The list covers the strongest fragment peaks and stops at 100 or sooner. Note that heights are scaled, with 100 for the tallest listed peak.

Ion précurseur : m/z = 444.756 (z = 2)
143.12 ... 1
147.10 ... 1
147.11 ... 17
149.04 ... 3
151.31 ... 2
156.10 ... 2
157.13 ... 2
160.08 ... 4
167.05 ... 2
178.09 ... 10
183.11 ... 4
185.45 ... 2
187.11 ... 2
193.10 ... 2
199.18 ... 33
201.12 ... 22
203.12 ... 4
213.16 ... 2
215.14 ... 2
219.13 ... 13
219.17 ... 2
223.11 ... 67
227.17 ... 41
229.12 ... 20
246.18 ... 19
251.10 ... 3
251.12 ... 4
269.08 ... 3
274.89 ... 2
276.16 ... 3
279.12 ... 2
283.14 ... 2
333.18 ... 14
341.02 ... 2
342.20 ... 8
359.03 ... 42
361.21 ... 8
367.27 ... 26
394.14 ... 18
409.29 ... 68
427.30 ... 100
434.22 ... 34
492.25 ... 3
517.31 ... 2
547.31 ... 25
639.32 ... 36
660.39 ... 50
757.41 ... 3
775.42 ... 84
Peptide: IDLLTGEK
Confidence: 0.99
PTMs: none; Molecular formula: C39H69N9O14; Calculated monoisotopic mass: 887.4964 Da; Matched intensity: 34%; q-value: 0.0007; Neutral mass: 887.497 Da; Residues the ladder does not order: none
Fragment ions: 147.11 = y1; 276.16 = y2; 333.18 = y3; 434.22 = y4; 547.31 = y5; 660.39 = y6; 775.42 = y7; 229.12 = b2; 342.20 = b3; 757.41 = y7-H2O; 201.12 = a2

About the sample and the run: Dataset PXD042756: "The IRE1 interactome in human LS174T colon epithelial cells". Material from Homo sapiens was analysed. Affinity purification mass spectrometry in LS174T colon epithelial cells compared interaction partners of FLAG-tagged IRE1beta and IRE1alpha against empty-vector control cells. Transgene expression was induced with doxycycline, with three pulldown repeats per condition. Sample details: strain: LS174T; material: colon epithelial cell line. Proteolysis was carried out with trypsin. Note that the instrument was Q Exactive. Charge deconvolution was applied to those fragments whose charge was readable.